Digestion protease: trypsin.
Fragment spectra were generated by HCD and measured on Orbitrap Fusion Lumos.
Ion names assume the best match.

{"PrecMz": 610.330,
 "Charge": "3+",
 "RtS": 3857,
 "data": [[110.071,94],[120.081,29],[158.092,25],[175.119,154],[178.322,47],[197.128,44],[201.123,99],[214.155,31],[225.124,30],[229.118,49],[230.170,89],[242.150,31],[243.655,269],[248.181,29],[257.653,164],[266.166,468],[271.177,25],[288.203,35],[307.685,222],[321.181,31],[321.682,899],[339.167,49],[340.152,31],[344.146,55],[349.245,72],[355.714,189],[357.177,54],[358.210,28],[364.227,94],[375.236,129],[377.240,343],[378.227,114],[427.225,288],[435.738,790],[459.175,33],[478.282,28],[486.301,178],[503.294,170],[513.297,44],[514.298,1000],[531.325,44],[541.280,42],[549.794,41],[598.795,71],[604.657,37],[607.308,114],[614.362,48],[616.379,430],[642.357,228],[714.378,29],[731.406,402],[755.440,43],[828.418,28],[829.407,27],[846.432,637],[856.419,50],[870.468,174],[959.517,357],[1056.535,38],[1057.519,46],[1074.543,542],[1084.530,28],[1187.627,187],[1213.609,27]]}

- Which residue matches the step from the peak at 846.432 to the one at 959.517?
  That is a gap of 113.085, so it matches leucine or isoleucine (L/I) (residue mass 113.084).

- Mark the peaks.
  175.12 = y1 +R | 288.20 = y2 +I | 375.24 = y3 +S | 503.29 = y4 +Q | 616.38 = y5 +L | 731.41 = y6 +D | 846.43 = y7 +D | 959.52 = y8 +I | 1074.54 = y9 +D | 1187.63 = y10 +L | 377.24 = b1 +[TMT6plex]-F | 514.30 = b2 +H | 257.65 = b2++ | 642.36 = b3 +Q | 321.68 = b3++ | 755.44 = b4 +L | 378.23 = b4++ | 870.47 = b5 +D | 435.74 = b5++ | 549.79 = b7++ +ID | 1213.61 = b8 +D | 607.31 = b8++ | 158.09 = y1-NH3 | 271.18 = y2-NH3 | 358.21 = y3-NH3 | 714.38 = y6-NH3 | 828.42 = y7-H2O | 829.41 = y7-NH3 | 1056.54 = y9-H2O | 1057.52 = y9-NH3 | 427.23 = b5-NH3++ | 541.28 = b7-NH3++ | 598.80 = b8-NH3++ | 349.25 = a1 | 486.30 = a2 | 614.36 = a3 | 604.66 = p-NH3+++ | 201.12 = int SI | 214.16 = int QL-CO | 229.12 = int LD | 242.15 = int QL | 344.15 = int DID | 357.18 = int QLD | 459.18 = int DIDD | 110.07 = imm H | 120.08 = imm F | 230.17 = cleaved tag

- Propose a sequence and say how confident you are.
  [TMT6plex]-FHQLDIDDLQSIR - 99%

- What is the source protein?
  Carbonyl reductase [NADPH] 1 (CBR1, P16152), residues 59 to 71; it is shared, with other genes numbering 1.